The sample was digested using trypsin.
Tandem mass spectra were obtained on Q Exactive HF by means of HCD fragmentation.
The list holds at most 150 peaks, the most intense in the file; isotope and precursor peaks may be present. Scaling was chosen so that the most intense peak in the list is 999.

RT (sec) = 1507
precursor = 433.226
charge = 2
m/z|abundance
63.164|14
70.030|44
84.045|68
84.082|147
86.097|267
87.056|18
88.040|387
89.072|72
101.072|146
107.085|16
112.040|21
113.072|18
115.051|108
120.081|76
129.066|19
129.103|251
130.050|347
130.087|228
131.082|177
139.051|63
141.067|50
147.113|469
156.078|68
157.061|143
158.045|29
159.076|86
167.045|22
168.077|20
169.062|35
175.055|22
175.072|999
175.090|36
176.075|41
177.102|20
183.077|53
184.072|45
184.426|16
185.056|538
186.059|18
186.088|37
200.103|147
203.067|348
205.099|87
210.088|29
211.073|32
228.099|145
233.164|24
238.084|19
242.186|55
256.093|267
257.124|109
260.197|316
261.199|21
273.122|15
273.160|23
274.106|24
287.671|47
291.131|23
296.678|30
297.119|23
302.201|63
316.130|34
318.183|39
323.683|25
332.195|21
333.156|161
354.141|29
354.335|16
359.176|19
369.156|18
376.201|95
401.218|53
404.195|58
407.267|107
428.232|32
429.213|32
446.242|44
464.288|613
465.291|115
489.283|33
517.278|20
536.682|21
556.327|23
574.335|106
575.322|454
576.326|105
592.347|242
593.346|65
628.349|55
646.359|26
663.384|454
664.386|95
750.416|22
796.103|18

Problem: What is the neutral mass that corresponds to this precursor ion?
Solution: That works out to 864.437 Da: (m/z − 1.00728) × 2.

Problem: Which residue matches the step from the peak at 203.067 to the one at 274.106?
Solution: Observed 71.039, residue mass 71.037, matched to alanine (A).

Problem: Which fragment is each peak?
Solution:
175.072  a2
464.288  y4
185.056  b2-H2O
147.113  y1
575.322  y5-NH3
663.384  y6
88.040  a1
203.067  b2
260.197  y2
86.097  immonium L/I
256.093  b3-H2O
129.103  y1-H2O
592.347  y5
130.087  y1-NH3
131.082  internal SA-CO
333.156  internal QGF
84.082  immonium K-NH3
200.103  internal AQ
101.072  immonium Q
465.291  y4 iso1
257.124  internal AQG
407.267  y3
576.326  y5-NH3 iso1
664.386  y6 iso1
205.099  internal GF
159.076  internal SA
120.081  immonium F
84.045  immonium Q-NH3
593.346  y5 iso1
404.195  internal AQGF
242.186  y2-H2O
141.067  internal SA-H2O
446.242  internal QGFL
176.075  a2 iso1
318.183  internal GFL
186.088  internal QG
296.678  y5^2
646.359  y6-NH3
323.683  y6-NH3^2
274.106  b3
750.416  y7
332.195  y6^2
261.199  y2 iso1
177.102  internal GF-CO
186.059  b2-H2O iso1

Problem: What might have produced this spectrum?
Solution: DSAQGFLK (near certain)

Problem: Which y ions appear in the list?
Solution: y1, y2, y3, y4, y5, y6 and y7.

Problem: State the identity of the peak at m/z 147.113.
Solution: m/z: 147.113 | Ion: y1 | Description: the last residue (K), charge 1+

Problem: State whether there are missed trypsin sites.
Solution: No missed sites.